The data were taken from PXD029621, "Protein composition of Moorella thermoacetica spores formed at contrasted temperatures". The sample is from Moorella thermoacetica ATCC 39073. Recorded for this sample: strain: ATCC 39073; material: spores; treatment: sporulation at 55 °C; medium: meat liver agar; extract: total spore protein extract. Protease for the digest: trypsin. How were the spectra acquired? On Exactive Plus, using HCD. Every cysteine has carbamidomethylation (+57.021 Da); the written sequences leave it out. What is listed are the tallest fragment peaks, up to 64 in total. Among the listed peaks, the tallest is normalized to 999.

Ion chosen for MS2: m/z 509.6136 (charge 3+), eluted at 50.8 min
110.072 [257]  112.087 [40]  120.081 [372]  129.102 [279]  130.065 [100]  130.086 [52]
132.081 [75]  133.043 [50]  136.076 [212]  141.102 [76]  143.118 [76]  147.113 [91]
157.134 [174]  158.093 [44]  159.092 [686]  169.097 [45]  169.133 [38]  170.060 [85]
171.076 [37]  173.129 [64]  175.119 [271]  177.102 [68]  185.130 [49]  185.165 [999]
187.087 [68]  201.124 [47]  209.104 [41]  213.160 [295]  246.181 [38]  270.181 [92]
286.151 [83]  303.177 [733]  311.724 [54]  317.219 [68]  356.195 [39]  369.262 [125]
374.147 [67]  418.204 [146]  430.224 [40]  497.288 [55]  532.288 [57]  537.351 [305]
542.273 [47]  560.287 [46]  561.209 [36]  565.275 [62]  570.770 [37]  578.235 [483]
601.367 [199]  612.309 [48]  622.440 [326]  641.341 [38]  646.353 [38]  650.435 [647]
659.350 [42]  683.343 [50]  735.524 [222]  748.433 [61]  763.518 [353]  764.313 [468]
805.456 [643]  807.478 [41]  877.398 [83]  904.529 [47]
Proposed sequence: VLRPAILWCDQR [99%]
Precursor mass error: +0.1 ppm | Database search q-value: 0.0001 | Neutral mass: 1525.819 Da | Order not shown by the fragments: V1-L2, P4-A5
Assignments:
110.072 [257][n/a]  112.087 [40][imm(R-NH3)]  120.081 [372][n/a]  129.102 [279][n/a]  130.065 [100][n/a]  130.086 [52][n/a]
132.081 [75][n/a]  133.043 [50][imm(C(cam))]  136.076 [212][n/a]  141.102 [76][int(PA-CO)]  143.118 [76][n/a]  147.113 [91][n/a]
157.134 [174][int(AI-CO)]  158.093 [44][y1-NH3]  159.092 [686][imm(W)]  169.097 [45][int(PA)]  169.133 [38][n/a]  170.060 [85][n/a]
171.076 [37][n/a]  173.129 [64][n/a]  175.119 [271][y1]  177.102 [68][n/a]  185.130 [49][int(AI)]  185.165 [999][a2]
187.087 [68][n/a]  201.124 [47][n/a]  209.104 [41][n/a]  213.160 [295][b2]  246.181 [38][n/a]  270.181 [92][n/a]
286.151 [83][y2-NH3]  303.177 [733][y2]  311.724 [54][n/a]  317.219 [68][n/a]  356.195 [39][n/a]  369.262 [125][b3]
374.147 [67][y5-NH3++]  418.204 [146][y3]  430.224 [40][n/a]  497.288 [55][n/a]  532.288 [57][n/a]  537.351 [305][b5]
542.273 [47][n/a]  560.287 [46][n/a]  561.209 [36][y4-NH3]  565.275 [62][n/a]  570.770 [37][n/a]  578.235 [483][y4]
601.367 [199][n/a]  612.309 [48][n/a]  622.440 [326][a6]  641.341 [38][n/a]  646.353 [38][n/a]  650.435 [647][b6]
659.350 [42][n/a]  683.343 [50][n/a]  735.524 [222][a7]  748.433 [61][n/a]  763.518 [353][b7]  764.313 [468][y5]
805.456 [643][n/a]  807.478 [41][n/a]  877.398 [83][y6]  904.529 [47][n/a]